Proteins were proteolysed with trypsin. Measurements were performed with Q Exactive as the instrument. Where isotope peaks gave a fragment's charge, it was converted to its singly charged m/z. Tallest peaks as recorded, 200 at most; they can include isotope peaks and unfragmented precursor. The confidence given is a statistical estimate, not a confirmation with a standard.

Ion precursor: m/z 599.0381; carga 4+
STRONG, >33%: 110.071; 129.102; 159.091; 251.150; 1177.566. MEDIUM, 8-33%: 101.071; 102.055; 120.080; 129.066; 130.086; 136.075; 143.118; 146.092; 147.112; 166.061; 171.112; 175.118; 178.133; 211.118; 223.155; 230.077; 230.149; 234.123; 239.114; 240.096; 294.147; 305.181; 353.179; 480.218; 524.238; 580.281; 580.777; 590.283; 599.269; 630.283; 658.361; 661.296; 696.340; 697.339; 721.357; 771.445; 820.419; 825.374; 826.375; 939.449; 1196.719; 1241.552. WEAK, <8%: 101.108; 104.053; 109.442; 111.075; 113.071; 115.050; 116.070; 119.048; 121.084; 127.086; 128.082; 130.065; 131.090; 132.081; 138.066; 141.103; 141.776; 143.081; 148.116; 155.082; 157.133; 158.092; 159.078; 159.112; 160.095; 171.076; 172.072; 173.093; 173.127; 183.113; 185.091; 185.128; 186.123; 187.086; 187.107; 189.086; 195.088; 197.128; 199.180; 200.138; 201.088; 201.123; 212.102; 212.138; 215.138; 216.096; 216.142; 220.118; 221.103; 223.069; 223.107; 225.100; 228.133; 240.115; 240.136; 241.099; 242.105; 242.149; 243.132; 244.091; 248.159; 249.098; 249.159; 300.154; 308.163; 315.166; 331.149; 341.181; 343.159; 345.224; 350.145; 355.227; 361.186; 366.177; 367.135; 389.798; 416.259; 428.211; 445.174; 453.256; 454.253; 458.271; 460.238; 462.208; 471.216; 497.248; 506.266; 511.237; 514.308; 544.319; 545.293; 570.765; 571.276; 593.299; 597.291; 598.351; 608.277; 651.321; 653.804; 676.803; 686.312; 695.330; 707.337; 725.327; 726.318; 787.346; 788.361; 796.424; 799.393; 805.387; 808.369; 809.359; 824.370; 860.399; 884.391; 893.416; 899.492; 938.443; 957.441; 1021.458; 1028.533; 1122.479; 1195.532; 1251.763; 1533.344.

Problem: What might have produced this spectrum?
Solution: LHGGDLQVWQHTSATTHTEM(ox)K - confident

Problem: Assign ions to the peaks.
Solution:
ion	m/z
immonium Q	101.07
immonium K	101.11
immonium E	102.06
immonium M	104.05
immonium H	110.07
immonium H 13C	111.08
y1-H2O	129.10
y1-NH3	130.09
y1-NH3 13C	131.09
y1	147.11
y1 13C	148.12
immonium W	159.09
immonium W 13C	160.10
y3++	212.10
y5+++	221.10
a2	223.16
internal GGD	230.08
y2-CH4SO	230.15
b2	251.15
y2	294.15
y5++	331.15
internal GGDL	343.16
b7++	361.19
internal HGGD	367.14
y4-CH4SO	460.24
b5-H2O	462.21
b5	480.22
y9++	511.24
y4	524.24
y20++++	570.77
b6	593.30
y11++	630.28
y5	661.30
b7	721.36
y13++	787.35
y7-CH4SO	799.39
b8	820.42
y16++	957.44
y9	1021.46
y11-H2O	1241.55